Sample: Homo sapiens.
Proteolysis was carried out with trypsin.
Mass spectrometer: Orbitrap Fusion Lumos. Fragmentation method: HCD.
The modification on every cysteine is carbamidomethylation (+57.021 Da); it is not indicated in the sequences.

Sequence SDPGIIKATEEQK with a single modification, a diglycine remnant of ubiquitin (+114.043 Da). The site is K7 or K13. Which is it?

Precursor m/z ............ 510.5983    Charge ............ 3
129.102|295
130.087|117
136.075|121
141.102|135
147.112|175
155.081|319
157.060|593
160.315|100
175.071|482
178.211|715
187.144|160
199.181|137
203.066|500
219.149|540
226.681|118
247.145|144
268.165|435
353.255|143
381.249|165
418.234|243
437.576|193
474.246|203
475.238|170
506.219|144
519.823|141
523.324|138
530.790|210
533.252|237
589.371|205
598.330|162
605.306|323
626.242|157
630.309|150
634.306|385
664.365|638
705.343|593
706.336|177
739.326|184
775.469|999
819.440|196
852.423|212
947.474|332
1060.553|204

Site = K7; peptide = SDPGIIK(+114.04)ATEEQK. Looking at y4 at 533.252, y5 at 634.306 and y6 at 705.343, the match is with K7, not with K13.

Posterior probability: 99%
Peak identities:
y11++ 664.365
y6 705.343
b2 203.066
a2 175.071
internal PGI 268.165
y5 634.306
y7 947.474
y1-H2O 129.102
y4 533.252
y8++ 530.790
y8 1060.553
y7++ 474.246
y1 147.112
internal PGII 381.249
y1-NH3 130.087